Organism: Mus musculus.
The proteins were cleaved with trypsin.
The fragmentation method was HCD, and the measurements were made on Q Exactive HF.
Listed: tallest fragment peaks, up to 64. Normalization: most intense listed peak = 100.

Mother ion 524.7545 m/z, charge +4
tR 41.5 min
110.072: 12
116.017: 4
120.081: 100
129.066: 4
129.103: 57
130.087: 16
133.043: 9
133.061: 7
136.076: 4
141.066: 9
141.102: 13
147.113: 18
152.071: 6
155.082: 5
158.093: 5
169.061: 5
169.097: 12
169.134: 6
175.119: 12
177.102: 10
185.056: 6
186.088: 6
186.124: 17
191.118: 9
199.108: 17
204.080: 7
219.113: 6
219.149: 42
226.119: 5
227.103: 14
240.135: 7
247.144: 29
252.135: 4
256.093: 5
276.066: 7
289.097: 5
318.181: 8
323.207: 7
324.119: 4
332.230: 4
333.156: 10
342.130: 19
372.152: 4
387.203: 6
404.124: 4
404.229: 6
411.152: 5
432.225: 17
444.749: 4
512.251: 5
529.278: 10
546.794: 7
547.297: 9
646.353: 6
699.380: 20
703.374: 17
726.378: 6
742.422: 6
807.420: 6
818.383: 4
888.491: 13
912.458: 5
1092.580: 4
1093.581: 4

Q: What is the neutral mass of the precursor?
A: Computed: 2094.989 Da. Method: (m/z − 1.00728) × 4.

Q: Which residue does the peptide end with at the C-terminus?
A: Lysine (K).

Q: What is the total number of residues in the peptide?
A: Peptide length = 19 residues.

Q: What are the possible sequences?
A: {"VFANPEDC[Carbamidomethyl]AGFGKGENAK[Carbamidomethyl]K": "fairly confident"}

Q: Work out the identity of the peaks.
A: immonium F 120.081, internal AG 129.066, y1-H2O+ 129.103, y1-NH3+ 130.087, immonium C(cam) 133.043, y1+ 147.113, internal AN-CO 158.093, internal AN 186.088, internal GK 186.124, internal FA-CO 191.118, internal PE-CO 199.108, internal FA 219.113, a2+ 219.149, internal PE 227.103, b2+ 247.144, internal DC[Carbamidomethyl] 276.066, internal C[Carbamidomethyl]AG 289.097, b3+ 318.181, internal PED-H2O 324.119, y2+ 332.230, internal FAN 333.156, internal PED 342.130, internal GENA 372.152, internal DC[Carbamidomethyl]AG 404.124, a4+ 404.229, b4+ 432.225, y8++ 444.749, b5-NH3+ 512.251, b5+ 529.278, y10++ 546.794, y10++ isotope 547.297, y5+ 646.353, y6+ 703.374, y8+ 888.491, y10+ 1092.580, y10+ isotope 1093.581

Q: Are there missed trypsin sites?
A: 1; cleavage was missed after K13.